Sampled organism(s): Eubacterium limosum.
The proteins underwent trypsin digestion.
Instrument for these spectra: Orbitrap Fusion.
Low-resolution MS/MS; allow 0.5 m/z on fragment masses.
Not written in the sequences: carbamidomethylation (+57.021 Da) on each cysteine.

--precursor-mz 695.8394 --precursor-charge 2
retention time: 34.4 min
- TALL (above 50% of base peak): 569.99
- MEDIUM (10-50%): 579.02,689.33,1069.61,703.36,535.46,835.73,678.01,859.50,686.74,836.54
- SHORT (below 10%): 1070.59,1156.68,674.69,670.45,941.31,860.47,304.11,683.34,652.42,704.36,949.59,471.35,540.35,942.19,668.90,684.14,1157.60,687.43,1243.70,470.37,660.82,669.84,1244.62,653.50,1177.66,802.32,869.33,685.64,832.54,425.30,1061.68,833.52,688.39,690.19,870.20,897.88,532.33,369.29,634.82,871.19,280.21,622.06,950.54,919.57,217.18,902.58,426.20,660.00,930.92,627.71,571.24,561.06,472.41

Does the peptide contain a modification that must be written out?
No, none.

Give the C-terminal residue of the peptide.
Lysine, symbol K.

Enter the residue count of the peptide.
12 residues.

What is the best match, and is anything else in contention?
FSSPLGVYDFMK (99%)

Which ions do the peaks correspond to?
425.30,y3+ +FMK
540.35,y4+ +D
703.36,y5+ +Y
859.50,y7+ +GV
1069.61,y9+ +PL
535.46,y9++
1156.68,y10+ +S
579.02,y10++
1243.70,y11+ +S
532.33,b5+
1244.62,b11+
569.99,y10-H2O++
217.18,b2-H2O+
670.45,b7-H2O+
686.74,precursor-H2O++
704.36,y5+ M+1
860.47,y7+ M+1
1070.59,y9+ M+1
1157.60,y10+ M+1

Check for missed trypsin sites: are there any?
No site was missed.

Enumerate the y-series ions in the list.
y3, y4, y5, y7, y9, y10 and y11.